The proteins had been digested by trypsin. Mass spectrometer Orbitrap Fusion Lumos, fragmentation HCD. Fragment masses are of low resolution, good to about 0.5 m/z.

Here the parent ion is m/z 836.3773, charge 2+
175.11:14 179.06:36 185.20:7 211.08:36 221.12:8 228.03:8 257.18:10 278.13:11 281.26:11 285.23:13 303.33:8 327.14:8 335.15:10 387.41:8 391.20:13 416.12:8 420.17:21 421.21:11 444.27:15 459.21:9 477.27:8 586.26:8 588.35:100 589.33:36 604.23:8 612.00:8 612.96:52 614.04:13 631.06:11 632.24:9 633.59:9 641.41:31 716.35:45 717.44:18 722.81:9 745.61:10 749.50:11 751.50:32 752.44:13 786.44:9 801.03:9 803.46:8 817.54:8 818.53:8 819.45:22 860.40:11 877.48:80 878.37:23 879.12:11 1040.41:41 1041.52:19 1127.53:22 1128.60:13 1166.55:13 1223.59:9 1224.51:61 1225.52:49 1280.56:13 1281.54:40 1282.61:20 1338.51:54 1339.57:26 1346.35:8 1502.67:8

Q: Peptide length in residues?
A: Residues: 16.

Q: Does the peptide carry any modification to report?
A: Yes. To be listed: carboxymethylation on C9.

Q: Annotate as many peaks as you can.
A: y1 +R (175.11), y2 +Q (303.33), y5 +PTS (588.35), y7 +GA (716.35), y8 +C(cm) (877.48), y9 +Y (1040.41), y10 +S (1127.53), y11 +P (1224.51), y11++ (612.96), y12 +G (1281.54), y12++ (641.41), y13 +G (1338.51), y14++ +Y (751.50), b4 (391.20), y2-H2O (285.23), y8-NH3 (860.40), a5 (420.17), y5 isotope (589.33), y7 isotope (717.44), y8 isotope (878.37), y9 isotope (1041.52), y10 isotope (1128.60), y11 isotope (1225.52), y13 isotope (1339.57)

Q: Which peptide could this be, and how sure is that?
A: GLYGGPSYC(cm)GAPTSQR
Estimated confidence: 99%
Could also be: none

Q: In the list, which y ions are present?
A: y1, y2, y5, y7, y8, y9, y10, y11, y12, y13 and y14.